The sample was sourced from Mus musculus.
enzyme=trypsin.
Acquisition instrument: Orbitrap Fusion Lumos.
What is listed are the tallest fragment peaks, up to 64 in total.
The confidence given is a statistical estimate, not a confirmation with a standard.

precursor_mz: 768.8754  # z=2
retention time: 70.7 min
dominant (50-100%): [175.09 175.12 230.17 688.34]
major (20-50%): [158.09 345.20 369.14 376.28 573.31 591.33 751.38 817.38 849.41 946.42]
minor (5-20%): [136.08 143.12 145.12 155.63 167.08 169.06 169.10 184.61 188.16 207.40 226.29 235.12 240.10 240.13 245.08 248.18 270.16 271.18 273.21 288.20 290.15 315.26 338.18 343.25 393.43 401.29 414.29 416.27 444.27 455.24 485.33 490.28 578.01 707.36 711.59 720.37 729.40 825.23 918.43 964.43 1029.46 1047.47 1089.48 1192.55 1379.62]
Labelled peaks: 175.12 = y1, 288.20 = y2, 490.28 = y3, 591.33 = y4, 720.37 = y5, 849.41 = y6, 1192.55 = y9, 345.20 = b1, 444.27 = b2, 573.31 = b3, 688.34 = b4, 817.38 = b5, 946.42 = b6, 1047.47 = b7, 158.09 = y1-NH3, 271.18 = y2-NH3, 1029.46 = b7-H2O, 416.27 = a2, 918.43 = a6, 245.08 = internal-ED, 230.17 = whole tag
Likeliest peptide: [+229.1629]-DVEDEETW[+15.9949]IR
Match probability: 90%
Elemental formula: C63[13C]4H102N15[15N]O25
Precursor error: +3.6 ppm
Explained intensity: 57%
Backbone bonds with an ion: 9 of 9
Protein match: Spectrin alpha chain, non-erythrocytic 1 (Sptan1, P16546)
Protein's organism: Mus musculus
Measured neutral mass: 1535.736 Da
Residues whose order the peaks leave open: none